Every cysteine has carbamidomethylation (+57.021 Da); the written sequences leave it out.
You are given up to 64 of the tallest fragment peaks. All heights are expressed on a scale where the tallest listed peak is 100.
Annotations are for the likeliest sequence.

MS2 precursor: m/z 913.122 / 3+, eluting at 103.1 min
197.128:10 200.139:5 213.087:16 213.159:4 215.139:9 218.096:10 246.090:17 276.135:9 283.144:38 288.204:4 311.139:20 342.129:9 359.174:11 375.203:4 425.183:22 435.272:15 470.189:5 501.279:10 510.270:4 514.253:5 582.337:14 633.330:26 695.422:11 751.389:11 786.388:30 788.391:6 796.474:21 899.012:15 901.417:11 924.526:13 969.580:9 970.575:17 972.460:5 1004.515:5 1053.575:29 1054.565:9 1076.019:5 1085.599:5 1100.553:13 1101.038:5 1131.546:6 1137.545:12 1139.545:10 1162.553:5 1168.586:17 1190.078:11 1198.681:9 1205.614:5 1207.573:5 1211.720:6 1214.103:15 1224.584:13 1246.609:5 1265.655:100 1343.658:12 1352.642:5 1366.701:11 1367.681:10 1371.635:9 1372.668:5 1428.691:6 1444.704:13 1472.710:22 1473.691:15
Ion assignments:
m/z 288.204: y2 +LR
m/z 435.272: y3 +F
m/z 582.337: y4 +F
m/z 695.422: y5 +L
m/z 796.474: y6 +T
m/z 924.526: y7 +Q
m/z 1053.575: y8 +E
m/z 1168.586: y9 +D
m/z 1265.655: y10 +P
m/z 633.330: y10++
m/z 1366.701: y11 +T
m/z 1100.553: y19++
m/z 1214.103: y21++ +NI
m/z 311.139: b2 +YF
m/z 425.183: b3 +N
m/z 751.389: b6 +IGR
m/z 1137.545: b10
m/z 1224.584: b11 +S
m/z 1371.635: b12 +F
m/z 1472.710: b13 +T
m/z 1205.614: y21-NH3++
m/z 1207.573: b11-NH3
m/z 283.144: a2
m/z 1343.658: a12
m/z 1444.704: a13
m/z 197.128: TL-H2O internal
m/z 213.087: PD internal
m/z 215.139: TL internal
m/z 342.129: PDE internal
m/z 375.203: FNI internal
m/z 470.189: PDEQ internal
Matches:
* YFNIGRPMGTSFTPDEQTLFFLR (50%)
* YFNLGRPMGTSFTPDEQTLFFLR (50%)
Mass alone cannot separate the I and L versions.
Neutral mass: 2736.344 Da

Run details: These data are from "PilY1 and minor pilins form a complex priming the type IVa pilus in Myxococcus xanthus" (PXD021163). This one is from Myxococcus xanthus DK 1622. Experimental condition: strain: DK1622 derivative. The sample was digested using trypsin. Measurements were performed with Q Exactive as the instrument.